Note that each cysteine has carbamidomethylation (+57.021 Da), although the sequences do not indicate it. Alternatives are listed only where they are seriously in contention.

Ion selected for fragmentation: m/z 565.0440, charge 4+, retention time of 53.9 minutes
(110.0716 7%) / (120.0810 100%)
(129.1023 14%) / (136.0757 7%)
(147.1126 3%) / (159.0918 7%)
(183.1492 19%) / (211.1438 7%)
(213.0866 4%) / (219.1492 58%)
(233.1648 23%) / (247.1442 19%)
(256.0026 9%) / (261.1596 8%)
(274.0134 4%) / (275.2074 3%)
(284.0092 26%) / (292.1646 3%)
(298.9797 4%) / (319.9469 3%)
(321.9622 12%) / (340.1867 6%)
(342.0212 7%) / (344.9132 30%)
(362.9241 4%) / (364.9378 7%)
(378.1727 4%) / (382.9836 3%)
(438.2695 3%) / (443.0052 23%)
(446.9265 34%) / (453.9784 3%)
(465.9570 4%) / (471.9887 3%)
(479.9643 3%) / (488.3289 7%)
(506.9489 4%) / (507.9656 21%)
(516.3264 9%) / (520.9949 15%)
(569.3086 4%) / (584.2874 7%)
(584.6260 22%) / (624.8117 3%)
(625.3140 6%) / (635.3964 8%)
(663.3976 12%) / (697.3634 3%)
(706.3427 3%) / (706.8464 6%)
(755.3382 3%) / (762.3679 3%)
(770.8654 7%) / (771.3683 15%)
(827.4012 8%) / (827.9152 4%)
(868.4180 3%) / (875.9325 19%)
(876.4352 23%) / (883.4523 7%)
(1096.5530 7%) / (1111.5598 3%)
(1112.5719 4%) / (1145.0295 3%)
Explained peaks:
147.1126  y(1)
275.2074  y(2)
438.2695  y(3)
569.3086  y(4)
697.3634  y(5)
883.4523  y(6)
1111.5598  y(8)
624.8117  y(9)(2+)
706.3427  y(10)(2+)
770.8654  y(11)(2+)
827.4012  y(12)(2+)
875.9325  y(13)(2+)
584.2874  y(13)(3+)
247.1442  b(2)
129.1023  y(1)-18
219.1492  a(2)
340.1867  internal PIE
755.3382  internal PIEYHD
110.0716  imm. H
120.0810  imm. F
136.0757  imm. Y
159.0918  imm. W
876.4352  y(13)(2+)+i
1112.5719  y(8)+i
Proposed peptides:
  FVIFPIEYHDIWQMYKK: 99%
Modified residues: none; Backbone bonds with an ion: 13 of 16; Protein's organism: Homo sapiens; Order not fixed by the main ion series: F1-V2, I3-F4, D10-I11

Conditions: Sample source (organism): Homo sapiens. Digestion was done with trypsin. Fragmentation = HCD.